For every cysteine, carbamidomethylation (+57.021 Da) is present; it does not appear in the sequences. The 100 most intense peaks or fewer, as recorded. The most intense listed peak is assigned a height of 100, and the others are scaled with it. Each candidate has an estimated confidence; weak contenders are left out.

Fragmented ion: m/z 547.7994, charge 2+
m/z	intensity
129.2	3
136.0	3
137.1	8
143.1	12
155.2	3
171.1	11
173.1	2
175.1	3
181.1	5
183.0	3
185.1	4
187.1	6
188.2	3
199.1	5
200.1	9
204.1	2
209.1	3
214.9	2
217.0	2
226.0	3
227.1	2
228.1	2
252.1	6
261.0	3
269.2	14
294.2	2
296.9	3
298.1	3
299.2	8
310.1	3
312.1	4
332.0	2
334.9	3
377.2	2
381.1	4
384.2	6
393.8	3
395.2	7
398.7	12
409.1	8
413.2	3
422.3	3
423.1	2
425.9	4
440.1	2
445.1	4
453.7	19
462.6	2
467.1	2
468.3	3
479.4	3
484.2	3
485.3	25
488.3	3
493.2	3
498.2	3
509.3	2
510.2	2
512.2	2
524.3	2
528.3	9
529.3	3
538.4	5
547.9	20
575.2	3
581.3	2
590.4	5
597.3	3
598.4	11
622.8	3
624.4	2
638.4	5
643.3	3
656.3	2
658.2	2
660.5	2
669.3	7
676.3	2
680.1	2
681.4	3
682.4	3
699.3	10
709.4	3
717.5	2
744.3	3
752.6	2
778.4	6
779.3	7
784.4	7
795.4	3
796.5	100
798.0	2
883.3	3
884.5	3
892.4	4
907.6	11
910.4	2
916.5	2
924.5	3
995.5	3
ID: VAQPTITDNK[Label:13C(6)15N(2)] (99%)
Modified residues: a heavy SILAC label on K10 | Molecular formula: C40[13C]6H79N11[15N]2O17 | Monoisotopic mass: 1093.5859 Da | Explained intensity: 47% | Cleavages seen: 9 of 9 | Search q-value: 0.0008 | Species: Homo sapiens | Precursor neutral mass: 1093.584 Da | Order taken from the database: none
Annotation:
| m/z | ion |
|---|---|
| 155.2 | y1 |
| 269.2 | y2 |
| 384.2 | y3 |
| 485.3 | y4 |
| 598.4 | y5 |
| 699.3 | y6 |
| 796.5 | y7 |
| 398.7 | y7²⁺ |
| 924.5 | y8 |
| 995.5 | y9 |
| 171.1 | b2 |
| 299.2 | b3 |
| 137.1 | y1-H2O |
| 468.3 | y4-NH3 |
| 581.3 | y5-NH3 |
| 681.4 | y6-H2O |
| 778.4 | y7-H2O |
| 453.7 | y8-H2O²⁺ |
| 143.1 | a2 |

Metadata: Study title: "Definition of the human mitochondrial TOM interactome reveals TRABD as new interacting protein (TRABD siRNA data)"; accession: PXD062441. Material from Homo sapiens was analysed. Conditions of this sample: strain: HEK293 Flp-In T-REx; material: whole cell lysate; medium: SILAC DMEM high glucose with 10% dialyzed FBS; time: 72 h after siRNA transfection; silac mix: TRABD siRNA versus non-targeting siRNA. The proteins were cleaved with trypsin. Tandem mass spectra were obtained on Orbitrap Ascend by means of HCD fragmentation. Fragment masses are of low resolution, good to about 0.5 m/z.